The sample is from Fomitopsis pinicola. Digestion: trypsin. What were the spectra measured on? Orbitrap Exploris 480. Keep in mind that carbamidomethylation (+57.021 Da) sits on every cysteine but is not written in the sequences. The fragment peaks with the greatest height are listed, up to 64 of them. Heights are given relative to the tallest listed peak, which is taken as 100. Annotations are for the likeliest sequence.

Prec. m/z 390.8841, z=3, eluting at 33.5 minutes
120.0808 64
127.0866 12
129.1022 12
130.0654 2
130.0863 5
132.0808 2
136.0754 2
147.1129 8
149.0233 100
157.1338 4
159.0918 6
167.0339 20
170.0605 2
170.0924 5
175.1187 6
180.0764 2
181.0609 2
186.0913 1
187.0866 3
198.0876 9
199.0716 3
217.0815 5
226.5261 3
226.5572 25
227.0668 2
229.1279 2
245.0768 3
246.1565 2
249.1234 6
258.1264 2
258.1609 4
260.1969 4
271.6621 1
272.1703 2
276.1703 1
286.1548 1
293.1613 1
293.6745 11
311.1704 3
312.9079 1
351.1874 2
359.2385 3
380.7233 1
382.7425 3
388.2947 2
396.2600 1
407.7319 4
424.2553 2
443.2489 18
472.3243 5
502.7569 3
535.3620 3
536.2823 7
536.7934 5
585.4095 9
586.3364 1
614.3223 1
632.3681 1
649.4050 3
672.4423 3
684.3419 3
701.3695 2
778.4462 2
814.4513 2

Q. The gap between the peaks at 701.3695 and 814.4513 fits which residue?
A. Gap of 113.0818 observed, consistent with residue mass 113.0841 for leucine or isoleucine (L/I).

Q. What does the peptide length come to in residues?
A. 10 residues long.

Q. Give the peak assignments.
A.
159.0918	imm W
175.1187	y1+
258.1609	a2+
272.1703	y2+
286.1548	b2+
293.6745	y5++
351.1874	y6++
407.7319	y7++
443.2489	y8++
536.2823	y9++
586.3364	y5+
684.3419	y6-NH3+
701.3695	y6+
814.4513	y7+

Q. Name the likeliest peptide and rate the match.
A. VWALDTGRPR
Conf.: 99%

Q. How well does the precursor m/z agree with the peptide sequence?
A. By calculation the m/z is 390.8841, which means an error of -0.1 ppm.

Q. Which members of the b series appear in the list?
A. b2.

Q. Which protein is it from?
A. Major royal jelly protein (DAEQUDRAFT_727384, A0A165Q390, Daedalea quercina), residues 160 to 169 (not unique: other genes encoding it, 1).